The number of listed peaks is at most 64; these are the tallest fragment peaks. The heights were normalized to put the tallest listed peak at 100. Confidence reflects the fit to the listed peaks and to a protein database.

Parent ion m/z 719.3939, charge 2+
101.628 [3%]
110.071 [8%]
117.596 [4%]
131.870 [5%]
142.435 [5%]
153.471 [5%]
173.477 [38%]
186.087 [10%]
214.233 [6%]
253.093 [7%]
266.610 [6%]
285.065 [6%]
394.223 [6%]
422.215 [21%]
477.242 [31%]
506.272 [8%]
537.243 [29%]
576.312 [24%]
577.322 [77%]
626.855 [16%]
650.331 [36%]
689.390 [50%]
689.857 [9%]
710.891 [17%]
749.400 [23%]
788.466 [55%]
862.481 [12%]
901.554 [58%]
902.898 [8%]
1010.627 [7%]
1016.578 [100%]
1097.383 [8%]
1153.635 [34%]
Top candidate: ANVHDIVLVGGSTR - 0.99
Modified residues: none
Monoisotopic mass: 1436.7736 Da
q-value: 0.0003
Neutral mass: 1436.773 Da
Residues whose order the peaks leave open: A1-N2, G10-R14
Fragment annotation:
101.628 [3%] "n/a"
110.071 [8%] "imm(H)"
117.596 [4%] "n/a"
131.870 [5%] "n/a"
142.435 [5%] "n/a"
153.471 [5%] "n/a"
173.477 [38%] "n/a"
186.087 [10%] "b2+"
214.233 [6%] "n/a"
253.093 [7%] "internal-HD"
266.610 [6%] "n/a"
285.065 [6%] "n/a"
394.223 [6%] "a4+"
422.215 [21%] "b4+"
477.242 [31%] "y5+"
506.272 [8%] "n/a"
537.243 [29%] "b5+"
576.312 [24%] "y6+"
577.322 [77%] "y11++"
626.855 [16%] "y12++"
650.331 [36%] "b6+"
689.390 [50%] "y7+"
689.857 [9%] "n/a"
710.891 [17%] "parent-NH3++"
749.400 [23%] "b7+"
788.466 [55%] "y8+"
862.481 [12%] "b8+"
901.554 [58%] "y9+"
902.898 [8%] "n/a"
1010.627 [7%] "n/a"
1016.578 [100%] "y10+"
1097.383 [8%] "n/a"
1153.635 [34%] "y11+"

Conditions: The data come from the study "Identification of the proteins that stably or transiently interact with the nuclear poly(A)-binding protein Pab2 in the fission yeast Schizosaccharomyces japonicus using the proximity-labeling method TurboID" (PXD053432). Organism of origin: Schizosaccharomyces japonicus. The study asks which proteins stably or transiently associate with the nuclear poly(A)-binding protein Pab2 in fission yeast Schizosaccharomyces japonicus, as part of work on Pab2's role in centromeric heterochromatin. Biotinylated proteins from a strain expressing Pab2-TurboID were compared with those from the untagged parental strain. Sample details: material: vegetative cells; genotype: Pab2-TurboID fusion; treatment: bait: Pab2-TurboID proximity labeling; extract: streptavidin enrichment of biotinylated proteins. The sample was digested using trypsin. Instrument: Orbitrap Fusion, HCD.